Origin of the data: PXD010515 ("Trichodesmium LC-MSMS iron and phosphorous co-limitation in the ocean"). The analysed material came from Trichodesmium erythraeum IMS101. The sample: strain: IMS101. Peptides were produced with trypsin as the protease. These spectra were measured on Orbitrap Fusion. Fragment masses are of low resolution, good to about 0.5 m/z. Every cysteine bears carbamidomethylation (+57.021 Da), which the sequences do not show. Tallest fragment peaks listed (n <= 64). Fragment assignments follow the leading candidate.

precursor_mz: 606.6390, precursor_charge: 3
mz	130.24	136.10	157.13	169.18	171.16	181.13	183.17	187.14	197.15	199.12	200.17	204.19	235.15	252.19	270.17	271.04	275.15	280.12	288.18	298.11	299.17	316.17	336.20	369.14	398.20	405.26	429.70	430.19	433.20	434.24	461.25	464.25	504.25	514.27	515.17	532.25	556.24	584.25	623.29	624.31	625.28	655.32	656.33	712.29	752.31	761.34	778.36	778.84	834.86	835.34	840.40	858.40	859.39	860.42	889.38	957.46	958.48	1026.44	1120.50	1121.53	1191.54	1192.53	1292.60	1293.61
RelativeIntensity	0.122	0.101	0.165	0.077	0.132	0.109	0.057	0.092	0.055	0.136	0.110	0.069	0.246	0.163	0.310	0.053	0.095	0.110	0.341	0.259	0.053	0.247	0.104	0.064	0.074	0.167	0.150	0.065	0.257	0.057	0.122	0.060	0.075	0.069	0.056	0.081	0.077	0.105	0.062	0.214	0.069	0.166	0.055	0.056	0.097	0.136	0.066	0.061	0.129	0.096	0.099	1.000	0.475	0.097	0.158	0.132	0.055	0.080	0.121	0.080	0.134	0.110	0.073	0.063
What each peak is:
m/z 204.19: y2 +GK
m/z 275.15: y3 +A
m/z 461.25: y4 +W
m/z 624.31: y5 +Y
m/z 761.34: y6 +H
m/z 858.40: y7 +P
m/z 429.70: y7 2+
m/z 957.46: y8 +V
m/z 1120.50: y9 +Y
m/z 1191.54: y10 +A
m/z 1292.60: y11 +T
m/z 752.31: y13 2+ +LP
m/z 316.17: b2 +EW
m/z 187.14: y2-NH3
m/z 298.11: b2-H2O
m/z 288.18: a2
m/z 136.10: immonium Y
m/z 625.28: y5 isotope
m/z 859.39: y7 isotope
m/z 958.48: y8 isotope
m/z 1121.53: y9 isotope
m/z 1192.53: y10 isotope
m/z 1293.61: y11 isotope
Proposed sequence: EWLPTAYVPHYWAGK
Certainty: firm
Also possible: -
Mods: none; Elemental formula: C90H120N20O21; Theoretical neutral mass: 1816.8937 Da; Share of listed intensity explained: 49%; Bonds covered: 11 of 14; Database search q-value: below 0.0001; Protein: 4-hydroxybenzoate brominase (decarboxylating) (Tery_3826, Q10Y04); Location: 265-279; Order taken from the database: E1-W2, L3-P4, G14-K15